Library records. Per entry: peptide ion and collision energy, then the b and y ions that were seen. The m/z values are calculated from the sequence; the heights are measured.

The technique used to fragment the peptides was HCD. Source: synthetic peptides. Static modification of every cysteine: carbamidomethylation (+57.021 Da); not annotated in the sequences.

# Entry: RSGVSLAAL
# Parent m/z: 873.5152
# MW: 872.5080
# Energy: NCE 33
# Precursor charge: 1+
    [203.139 7] y(2)
    [244.140 29] b(2)
    [274.176 8] y(3)
    [301.162 11] b(3)
    [400.230 26] b(4)
    [487.262 34] b(5)
    [600.346 35] b(6)
    [671.383 44] b(7)
    [717.414 7] y(8)
    [742.421 100] b(8)

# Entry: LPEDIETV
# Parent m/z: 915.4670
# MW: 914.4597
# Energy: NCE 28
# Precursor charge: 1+
    [211.144 9] b(2)
    [219.134 4] y(2)
    [340.187 12] b(3)
    [455.214 100] b(4)
    [568.298 48] b(5)
    [697.340 57] b(6)
    [798.388 20] b(7)
    [802.383 23] y(7)

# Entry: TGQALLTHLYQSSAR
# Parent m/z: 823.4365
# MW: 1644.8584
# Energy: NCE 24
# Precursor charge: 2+
    [287.135 2] b(3)
    [358.172 2] b(4)
    [471.256 3] b(5)
    [548.279 2] y(5)
    [584.340 2] b(6)
    [644.854 2] y(11)²⁺
    [680.373 3] y(12)²⁺
    [685.388 1] b(7)
    [711.342 4] y(6)
    [744.402 1] y(13)²⁺
    [822.447 1] b(8)
    [824.426 100] y(7)
    [935.531 2] b(9)
    [961.485 5] y(8)
    [1062.533 8] y(9)
    [1175.617 5] y(10)
    [1288.701 1] y(11)

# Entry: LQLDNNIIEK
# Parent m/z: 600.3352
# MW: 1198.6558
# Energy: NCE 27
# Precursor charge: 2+
    [147.113 5] y(1)
    [242.150 54] b(2)
    [276.155 7] y(2)
    [355.234 5] b(3)
    [389.239 8] y(3)
    [479.764 2] y(8)²⁺
    [502.324 2] y(4)
    [543.793 5] y(9)²⁺
    [616.366 3] y(5)
    [730.409 8] y(6)
    [811.431 2] b(7)
    [845.436 29] y(7)
    [958.520 100] y(8)
    [1086.579 3] y(9)

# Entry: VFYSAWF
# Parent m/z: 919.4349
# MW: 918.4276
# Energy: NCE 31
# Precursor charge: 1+
    [247.144 100] b(2)
    [352.166 42] y(2)
    [410.207 25] b(3)
    [423.203 7] y(3)
    [497.239 13] b(4)
    [568.277 14] b(5)
    [754.356 11] b(6)

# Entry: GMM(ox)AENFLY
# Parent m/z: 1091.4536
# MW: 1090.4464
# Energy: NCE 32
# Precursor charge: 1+
    [182.081 2] y(1)
    [189.069 18] b(2)
    [295.165 9] y(2)
    [336.105 100] b(3)
    [407.142 40] b(4)
    [536.184 37] b(5)
    [650.227 10] b(6)
    [797.296 29] b(7)
    [910.380 4] b(8)

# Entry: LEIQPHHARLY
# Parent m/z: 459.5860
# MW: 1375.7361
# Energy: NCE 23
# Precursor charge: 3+
    [182.081 2] y(1)
    [243.134 26] b(2)
    [330.185 2] y(5)²⁺
    [356.218 2] b(3)
    [398.714 2] y(6)²⁺
    [447.241 26] y(7)²⁺
    [511.270 6] y(8)²⁺
    [522.303 2] y(4)
    [567.812 100] y(9)²⁺
    [632.333 52] y(10)²⁺
    [659.362 3] y(5)
    [893.474 11] y(7)

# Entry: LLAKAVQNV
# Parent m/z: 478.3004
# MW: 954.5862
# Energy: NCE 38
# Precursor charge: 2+
    [118.086 44] y(1)
    [227.175 100] b(2)
    [232.129 44] y(2)
    [298.213 23] b(3)
    [360.188 19] y(3)
    [365.216 11] y(7)²⁺
    [426.307 26] b(4)
    [459.256 5] y(4)
    [497.345 73] b(5)
    [530.293 3] y(5)
    [596.413 51] b(6)
    [658.388 12] y(6)
    [724.472 19] b(7)
    [729.425 38] y(7)
    [838.515 3] b(8)
    [842.509 7] y(8)

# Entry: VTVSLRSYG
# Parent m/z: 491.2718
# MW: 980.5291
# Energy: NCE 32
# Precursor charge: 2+
    [201.123 30] b(2)
    [391.214 2] y(7)²⁺
    [482.236 6] y(4)
    [595.320 15] y(5)
    [656.409 1] b(6)
    [682.352 95] y(6)
    [743.441 1] b(7)
    [781.420 100] y(7)
    [882.468 45] y(8)

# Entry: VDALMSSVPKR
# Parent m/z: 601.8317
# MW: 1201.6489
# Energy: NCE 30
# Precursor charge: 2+
    [175.119 18] y(1)
    [215.103 33] b(2)
    [286.140 73] b(3)
    [399.224 18] b(4)
    [400.267 30] y(3)
    [402.723 11] y(7)²⁺
    [459.265 8] y(8)²⁺
    [494.784 18] y(9)²⁺
    [499.335 7] y(4)
    [552.298 8] y(10)²⁺
    [586.367 23] y(5)
    [673.399 95] y(6)
    [804.440 100] y(7)
    [917.524 22] y(8)
    [988.561 17] y(9)
    [1103.588 11] y(10)